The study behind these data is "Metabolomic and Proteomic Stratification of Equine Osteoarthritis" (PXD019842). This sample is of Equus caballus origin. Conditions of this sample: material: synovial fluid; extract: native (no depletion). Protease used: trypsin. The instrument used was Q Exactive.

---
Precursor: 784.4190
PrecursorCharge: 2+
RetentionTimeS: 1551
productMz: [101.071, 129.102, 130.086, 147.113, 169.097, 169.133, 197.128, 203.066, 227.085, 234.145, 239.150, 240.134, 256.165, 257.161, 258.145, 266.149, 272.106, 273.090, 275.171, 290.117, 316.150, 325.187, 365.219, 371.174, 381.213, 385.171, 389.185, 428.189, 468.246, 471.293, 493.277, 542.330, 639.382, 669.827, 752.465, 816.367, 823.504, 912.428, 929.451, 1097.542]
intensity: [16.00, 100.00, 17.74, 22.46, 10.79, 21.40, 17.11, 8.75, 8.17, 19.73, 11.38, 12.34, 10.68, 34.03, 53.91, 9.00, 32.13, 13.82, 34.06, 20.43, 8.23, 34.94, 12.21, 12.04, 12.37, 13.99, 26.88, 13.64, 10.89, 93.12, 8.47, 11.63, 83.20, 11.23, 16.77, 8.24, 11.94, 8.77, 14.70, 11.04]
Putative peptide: C[Carbamidomethyl]KVN[Deamidated]NQALPAPVQK, doubtful, 15% / C[Carbamidomethyl]KVNN[Deamidated]QALPAPVQK, doubtful, 10% / C[Carbamidomethyl]KVNNQ[Deamidated]ALPAPVQK, doubtful, 10%
The site of the modification is ambiguous.
Observed mass: 1566.823 Da
Peak identities (best match): 101.071 [Imm-Q] | 129.102 [y1-18] | 130.086 [y1-17] | 147.113 [y1] | 169.097 [internal-PA] | 169.133 [internal-PV-28] | 197.128 [internal-PV] | 257.161 [y2-18] | 258.145 [y2-17] | 266.149 [internal-PAP] | 272.106 [b2-17] | 275.171 [y2] | 325.187 [internal-PVQ] | 365.219 [internal-PAPV] | 371.174 [b3-17] | 471.293 [y4] | 493.277 [internal-PAPVQ] | 542.330 [y5] | 639.382 [y6] | 752.465 [y7] | 816.367 [b7] | 823.504 [y8] | 912.428 [b8-17] | 929.451 [b8] | 1097.542 [b10]